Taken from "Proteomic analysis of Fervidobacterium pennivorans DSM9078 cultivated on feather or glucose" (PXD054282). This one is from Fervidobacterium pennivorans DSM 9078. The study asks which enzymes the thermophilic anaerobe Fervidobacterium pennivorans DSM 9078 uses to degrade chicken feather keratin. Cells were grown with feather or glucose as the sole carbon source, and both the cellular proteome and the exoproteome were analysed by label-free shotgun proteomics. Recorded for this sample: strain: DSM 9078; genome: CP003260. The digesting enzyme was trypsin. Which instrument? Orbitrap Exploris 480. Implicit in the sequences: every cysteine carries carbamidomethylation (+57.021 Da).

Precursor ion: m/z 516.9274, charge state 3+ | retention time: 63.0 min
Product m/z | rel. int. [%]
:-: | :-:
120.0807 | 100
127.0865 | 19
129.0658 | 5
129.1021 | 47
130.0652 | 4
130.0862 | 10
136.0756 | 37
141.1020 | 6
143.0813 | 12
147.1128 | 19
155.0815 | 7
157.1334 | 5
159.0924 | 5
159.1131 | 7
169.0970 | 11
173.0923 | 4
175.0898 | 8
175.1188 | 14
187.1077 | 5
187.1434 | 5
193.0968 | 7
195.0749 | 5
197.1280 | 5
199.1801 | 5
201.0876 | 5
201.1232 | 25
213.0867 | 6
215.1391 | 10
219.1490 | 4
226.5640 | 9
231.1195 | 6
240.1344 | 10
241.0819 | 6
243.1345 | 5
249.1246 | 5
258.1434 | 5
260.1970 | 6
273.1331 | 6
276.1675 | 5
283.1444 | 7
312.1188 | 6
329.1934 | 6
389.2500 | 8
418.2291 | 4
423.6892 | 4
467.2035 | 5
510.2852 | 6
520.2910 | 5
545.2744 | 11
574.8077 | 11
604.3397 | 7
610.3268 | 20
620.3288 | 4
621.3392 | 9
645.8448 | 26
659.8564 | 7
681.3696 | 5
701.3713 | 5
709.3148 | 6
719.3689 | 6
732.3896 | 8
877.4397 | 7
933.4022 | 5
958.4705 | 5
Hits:
1) EEAAERLETMLTR, high
Elemental formula: C63H109N19O24S
Calculated mass: 1547.7614 Da
Bonds covered: 9 of 12
Protein match: Bacterial trigger factor protein (TF) C-terminus (Ferpe_2037, H9UEZ1)
Protein positions: 20-32
Taxon: Fervidobacterium pennivorans
Precursor neutral mass: 1547.760 Da
Annotated peaks: 175.12 y1 | 276.17 y2 | 389.25 y3 | 520.29 y4 | 621.34 y5 | 510.29 y8 2+ | 574.81 y9 2+ | 610.33 y10 2+ | 645.84 y11 2+ | 241.08 b2-H2O | 312.12 b3-H2O